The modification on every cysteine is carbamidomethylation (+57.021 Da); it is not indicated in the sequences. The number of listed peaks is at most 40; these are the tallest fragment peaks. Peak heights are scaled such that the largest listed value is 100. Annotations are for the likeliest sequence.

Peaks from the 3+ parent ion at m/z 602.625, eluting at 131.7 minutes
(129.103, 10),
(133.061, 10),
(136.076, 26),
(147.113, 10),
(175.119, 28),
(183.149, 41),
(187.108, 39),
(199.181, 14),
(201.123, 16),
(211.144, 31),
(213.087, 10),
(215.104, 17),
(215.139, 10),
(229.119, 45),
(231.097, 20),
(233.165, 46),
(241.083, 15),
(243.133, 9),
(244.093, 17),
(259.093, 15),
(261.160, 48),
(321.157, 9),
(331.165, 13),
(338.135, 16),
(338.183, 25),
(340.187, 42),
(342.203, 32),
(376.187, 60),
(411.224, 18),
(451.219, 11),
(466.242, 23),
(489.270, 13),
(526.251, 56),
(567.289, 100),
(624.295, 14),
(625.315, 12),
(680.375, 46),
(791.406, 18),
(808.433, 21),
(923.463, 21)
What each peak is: y1 at 175.12, y2 at 338.18, y3 at 466.24, y4 at 567.29, y5 at 680.38, y6 at 808.43, y7 at 923.46, b2 at 259.09, y2-NH3 at 321.16, y6-NH3 at 791.41, b2-H2O at 241.08, b3-H2O at 338.14, b4-H2O at 451.22, a2 at 231.10, internal EPL at 340.19, internal PLEA at 411.22, internal PLEAD at 526.25, immonium Y at 136.08
Possible identities:
- EEPLEADVDQLTQYR (almost certain, 99%)
Elemental formula: C77H120N20O30 | Calculated mass: 1804.8479 Da | Share of listed intensity explained: 50% | Backbone bonds with an ion: 8 of 14 | From protein: Cytochrome b-c1 complex subunit 6 (CELE_T27E9.2, O45864) | Residues: 6-20 | Precursor neutral mass: 1804.853 Da | Order not fixed by the main ion series: P3-V8

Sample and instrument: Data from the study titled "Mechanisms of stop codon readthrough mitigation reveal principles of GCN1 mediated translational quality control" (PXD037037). Species in the dataset: Caenorhabditis elegans and Homo sapiens. Enzymatic digestion was performed using trypsin. Fragmentation by HCD; spectra measured on Q Exactive HF.